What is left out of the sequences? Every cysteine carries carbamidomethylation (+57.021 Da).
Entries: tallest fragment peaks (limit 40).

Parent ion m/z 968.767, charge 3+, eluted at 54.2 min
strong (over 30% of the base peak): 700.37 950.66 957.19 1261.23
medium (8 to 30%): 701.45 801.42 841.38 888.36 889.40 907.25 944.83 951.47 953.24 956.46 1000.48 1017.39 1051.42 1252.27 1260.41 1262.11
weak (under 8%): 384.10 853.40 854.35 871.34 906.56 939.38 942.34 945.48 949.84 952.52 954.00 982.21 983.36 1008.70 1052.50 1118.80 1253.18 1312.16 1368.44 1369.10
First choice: APNTPSTSDEPSSSSSSDLYSTPHYQR[Label:13C(6)]
Confidence: uncertain
Precursor neutral mass: 2903.279 Da
Fragment annotation: y23 2+ at 1261.23; y17 2+ at 953.24; y18 2+ at 1017.39; b17-H2O 2+ at 801.42; b10 at 1000.48; y23 3+ at 841.38; y23-H2O 2+ at 1252.27; b9 at 871.34; y20 2+ at 1118.80; b9-H2O at 853.40; b4 at 384.10

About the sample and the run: Species sampled: Saccharomyces cerevisiae. The sample: material: daughter cells; treatment: alpha-factor synchronization; time: one cell cycle after G1 release; fraction: fraction 5. The protease used was trypsin. The data come from LTQ Orbitrap. The fragment scans are low resolution (about ±0.5 m/z).